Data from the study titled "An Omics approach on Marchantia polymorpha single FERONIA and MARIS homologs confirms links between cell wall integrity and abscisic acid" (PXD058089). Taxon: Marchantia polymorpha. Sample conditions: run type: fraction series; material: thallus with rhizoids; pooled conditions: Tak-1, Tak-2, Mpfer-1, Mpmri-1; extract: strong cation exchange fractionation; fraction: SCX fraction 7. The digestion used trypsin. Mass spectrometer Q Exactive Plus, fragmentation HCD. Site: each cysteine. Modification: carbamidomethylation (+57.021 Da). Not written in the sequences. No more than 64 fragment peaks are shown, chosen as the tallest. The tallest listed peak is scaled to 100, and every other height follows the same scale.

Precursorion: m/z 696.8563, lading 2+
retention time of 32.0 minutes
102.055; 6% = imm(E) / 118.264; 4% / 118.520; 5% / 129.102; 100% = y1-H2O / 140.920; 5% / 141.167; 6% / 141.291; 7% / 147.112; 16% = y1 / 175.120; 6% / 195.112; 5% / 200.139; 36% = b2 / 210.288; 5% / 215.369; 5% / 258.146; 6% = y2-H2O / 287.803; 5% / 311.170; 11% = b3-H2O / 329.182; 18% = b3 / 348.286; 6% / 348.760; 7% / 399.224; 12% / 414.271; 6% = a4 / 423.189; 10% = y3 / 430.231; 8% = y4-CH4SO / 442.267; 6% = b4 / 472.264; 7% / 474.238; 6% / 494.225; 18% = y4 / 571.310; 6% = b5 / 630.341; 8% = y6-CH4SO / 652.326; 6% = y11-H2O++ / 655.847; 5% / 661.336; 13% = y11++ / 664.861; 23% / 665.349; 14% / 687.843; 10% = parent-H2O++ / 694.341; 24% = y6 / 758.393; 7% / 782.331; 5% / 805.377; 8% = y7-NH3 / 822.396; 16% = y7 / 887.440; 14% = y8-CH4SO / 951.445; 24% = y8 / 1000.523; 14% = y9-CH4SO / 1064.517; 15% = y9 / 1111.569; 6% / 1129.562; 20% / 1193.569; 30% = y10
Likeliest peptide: AKELEQSLAM(ox)EK
Certainty: 0.99
Mods: oxidation on M10
Share of listed intensity explained: 71%
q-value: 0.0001
Source protein: C2 domain-containing protein (AXG93_879s1070, A0A176WS12)
Protein positions: 1418-1429
Species: Marchantia polymorpha
Measured neutral mass: 1391.698 Da
Order not shown by the fragments: S7-L8, M10-E11